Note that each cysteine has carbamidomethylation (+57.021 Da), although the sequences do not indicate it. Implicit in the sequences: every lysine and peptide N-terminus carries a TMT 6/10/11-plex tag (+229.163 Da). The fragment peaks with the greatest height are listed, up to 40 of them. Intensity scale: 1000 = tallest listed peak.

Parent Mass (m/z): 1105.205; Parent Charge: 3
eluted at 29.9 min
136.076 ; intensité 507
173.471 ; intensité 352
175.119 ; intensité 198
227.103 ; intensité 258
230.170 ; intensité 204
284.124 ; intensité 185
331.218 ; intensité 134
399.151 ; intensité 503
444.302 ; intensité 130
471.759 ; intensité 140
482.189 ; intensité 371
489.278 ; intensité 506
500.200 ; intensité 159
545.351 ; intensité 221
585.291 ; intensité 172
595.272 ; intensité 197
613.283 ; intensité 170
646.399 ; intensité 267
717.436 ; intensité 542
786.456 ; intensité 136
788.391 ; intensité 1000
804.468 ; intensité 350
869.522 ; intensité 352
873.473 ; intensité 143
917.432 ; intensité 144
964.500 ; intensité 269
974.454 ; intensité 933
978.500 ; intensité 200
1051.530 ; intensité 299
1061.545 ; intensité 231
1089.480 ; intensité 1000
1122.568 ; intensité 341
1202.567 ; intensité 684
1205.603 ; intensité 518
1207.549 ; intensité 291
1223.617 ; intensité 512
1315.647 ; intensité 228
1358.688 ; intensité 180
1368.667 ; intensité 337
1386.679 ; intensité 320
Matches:
#1 TLTTASCSATYPEGDTLILN(deam)GEPSDVSGAR (very high)
Modifications: deamidation on N20
Theoretical neutral mass: 3312.5870 Da
Explained intensity: 82%
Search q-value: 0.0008
Source protein: Diphosphomevalonate decarboxylase (CTHT_0020910, G0S3G3)
Position in protein: 49-78
Precursor neutral mass: 3312.593 Da
Fragment annotation:
136.076 ; intensité 507 = imm Y
173.471 ; intensité 352 = ?
175.119 ; intensité 198 = y1
227.103 ; intensité 258 = internal PE
230.170 ; intensité 204 = tag ion
284.124 ; intensité 185 = internal PEG
331.218 ; intensité 134 = b1
399.151 ; intensité 503 = internal PEGD
444.302 ; intensité 130 = b2
471.759 ; intensité 140 = ?
482.189 ; intensité 371 = ?
489.278 ; intensité 506 = y5
500.200 ; intensité 159 = internal PEGDT
545.351 ; intensité 221 = b3
585.291 ; intensité 172 = ?
595.272 ; intensité 197 = ?
613.283 ; intensité 170 = internal PEGDTL
646.399 ; intensité 267 = b4
717.436 ; intensité 542 = b5
786.456 ; intensité 136 = b6-H2O
788.391 ; intensité 1000 = y8
804.468 ; intensité 350 = b6
869.522 ; intensité 352 = ?
873.473 ; intensité 143 = ?
917.432 ; intensité 144 = y9
964.500 ; intensité 269 = b7
974.454 ; intensité 933 = y10
978.500 ; intensité 200 = ?
1051.530 ; intensité 299 = b8
1061.545 ; intensité 231 = ?
1089.480 ; intensité 1000 = y11
1122.568 ; intensité 341 = b9
1202.567 ; intensité 684 = y12
1205.603 ; intensité 518 = b10-H2O
1207.549 ; intensité 291 = ?
1223.617 ; intensité 512 = b10
1315.647 ; intensité 228 = y13
1358.688 ; intensité 180 = a11
1368.667 ; intensité 337 = b11-H2O
1386.679 ; intensité 320 = b11

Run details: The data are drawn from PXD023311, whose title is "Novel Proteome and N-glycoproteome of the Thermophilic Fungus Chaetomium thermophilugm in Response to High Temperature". Sample organism: Thermochaetoides thermophila. Enzyme: trypsin. MS/MS on Q Exactive Plus, fragmentation by HCD.